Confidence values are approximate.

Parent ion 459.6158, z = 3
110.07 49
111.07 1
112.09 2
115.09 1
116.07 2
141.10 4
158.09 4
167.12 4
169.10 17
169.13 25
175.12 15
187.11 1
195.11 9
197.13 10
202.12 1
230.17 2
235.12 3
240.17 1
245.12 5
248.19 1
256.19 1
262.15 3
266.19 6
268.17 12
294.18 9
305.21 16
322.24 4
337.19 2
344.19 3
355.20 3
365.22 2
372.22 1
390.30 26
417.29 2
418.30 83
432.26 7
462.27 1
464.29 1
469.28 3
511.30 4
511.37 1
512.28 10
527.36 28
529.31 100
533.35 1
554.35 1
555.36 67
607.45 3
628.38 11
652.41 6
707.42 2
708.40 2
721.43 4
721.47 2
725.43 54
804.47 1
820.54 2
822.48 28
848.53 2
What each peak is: 175.12 -> y1, 262.15 -> y2, 432.26 -> y4, 529.31 -> y5, 628.38 -> y6, 725.43 -> y7, 822.48 -> y8, 418.30 -> b1, 555.36 -> b2, 652.41 -> b3, 848.53 -> b5, 158.09 -> y1-NH3, 245.12 -> y2-NH3, 344.19 -> y3-NH3, 511.30 -> y5-H2O, 512.28 -> y5-NH3, 707.42 -> y7-H2O, 708.40 -> y7-NH3, 804.47 -> y8-H2O, 464.29 -> b6-H2O^2, 390.30 -> a1, 527.36 -> a2, 820.54 -> a5, 141.10 -> int PA-CO, 167.12 -> int PP-CO, 169.10 -> int PA, 169.13 -> int PV-CO, 187.11 -> int VS, 195.11 -> int PP, 197.13 -> int PV, 235.12 -> int HP, 268.17 -> int VPA, 294.18 -> int PPV, 355.20 -> int PAVS, 365.22 -> int PVPA, 462.27 -> int PPVPA, 110.07 -> immonium H, 112.09 -> immonium R-NH3, 305.21 -> intact tag, 111.07 -> immonium H 13C
Top hit: [TMTpro]-LHPPVPAVSR (prob. 99%)
PTMs: a TMTpro tag on the N-terminus
Chemical formula: C57[13C]7H106N16[15N]2O15
Mass error: -0.4 ppm
Matched intensity: 94%
Bonds covered: 8 of 9
Protein match: Cytochrome P450 4F3 (CYP4F3, Q08477)
Position in protein: 391-400
Precursor neutral mass: 1375.826 Da
Order not fixed by the main ion series: A7-V8

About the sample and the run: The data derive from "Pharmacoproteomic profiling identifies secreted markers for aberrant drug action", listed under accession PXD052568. The sample was obtained from Homo sapiens. Secretome or cell samples prepared by SP3 with trypsin/LysC digestion, TMT or TMTpro labelling, and high-pH reversed-phase fractionation. Nano-LC C18 (50 cm) separation, data-dependent HCD on Q Exactive or Orbitrap Fusion Lumos. Conditions of this sample: strain: HepaRG. The protease used was trypsin.